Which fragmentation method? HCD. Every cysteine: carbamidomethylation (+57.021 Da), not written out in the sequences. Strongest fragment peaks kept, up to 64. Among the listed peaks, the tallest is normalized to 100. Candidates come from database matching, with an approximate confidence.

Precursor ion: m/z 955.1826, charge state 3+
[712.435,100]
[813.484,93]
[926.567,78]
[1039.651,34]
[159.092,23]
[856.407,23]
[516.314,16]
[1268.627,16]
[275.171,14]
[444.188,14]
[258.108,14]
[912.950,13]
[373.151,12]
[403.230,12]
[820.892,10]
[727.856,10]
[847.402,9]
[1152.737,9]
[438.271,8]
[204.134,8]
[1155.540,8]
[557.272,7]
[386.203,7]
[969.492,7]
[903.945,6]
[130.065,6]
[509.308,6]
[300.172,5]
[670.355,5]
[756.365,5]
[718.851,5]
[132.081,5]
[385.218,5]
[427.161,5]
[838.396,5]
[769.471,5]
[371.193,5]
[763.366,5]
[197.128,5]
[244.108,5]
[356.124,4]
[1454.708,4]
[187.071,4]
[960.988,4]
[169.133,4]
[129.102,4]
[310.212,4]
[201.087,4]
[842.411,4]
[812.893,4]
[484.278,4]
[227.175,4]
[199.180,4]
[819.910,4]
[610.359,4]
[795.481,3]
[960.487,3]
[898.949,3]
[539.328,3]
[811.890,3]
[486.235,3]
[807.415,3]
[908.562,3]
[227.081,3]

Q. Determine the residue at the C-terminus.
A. K, that is, lysine.

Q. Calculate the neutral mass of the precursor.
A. Neutral mass = 3 × (m/z − 1.00728) = 2862.526 Da.

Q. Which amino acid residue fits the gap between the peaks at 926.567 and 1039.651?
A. The residue mass of leucine or isoleucine (L/I) is 113.084, which matches the gap of 113.084.

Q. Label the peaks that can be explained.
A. {"204.134": "y2 +GK", "275.171": "y3 +A", "403.230": "y4 +Q", "516.314": "y5 +L", "712.435": "y7 +PV", "813.484": "y8 +T", "926.567": "y9 +I", "1039.651": "y10 +L", "1152.737": "y11 +L", "1155.540": "b10", "1268.627": "b11 +L", "1454.708": "b12 +W", "727.856": "b12^2", "756.365": "b13^2 +G", "820.892": "b14^2 +E", "856.407": "b15^2 +A", "912.950": "b16^2 +L", "969.492": "b17^2 +L", "129.102": "y1-H2O", "385.218": "y4-H2O", "386.203": "y4-NH3", "908.562": "y9-H2O", "258.108": "b3-H2O", "444.188": "b4-H2O", "718.851": "b12-H2O^2", "811.890": "b14-H2O^2", "847.402": "b15-H2O^2", "903.945": "b16-H2O^2", "960.487": "b17-H2O^2", "169.133": "int(PV-CO)", "187.071": "int(GE)", "197.128": "int(PV)", "199.180": "int(LL-CO)", "201.087": "int(EA)", "227.175": "int(LL)", "244.108": "int(WG)", "300.172": "int(LW)", "310.212": "int(PVL)", "371.193": "int(GEAL)", "373.151": "int(WGE)", "438.271": "int(PVLQ)", "486.235": "int(LWGE)", "509.308": "int(PVLQA)", "159.092": "imm(W)", "960.988": "b17-H2O^2 iso1"}

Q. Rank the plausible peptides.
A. SSTWTVDHQLLWGEALLITPVLQAGK
Confidence: 99%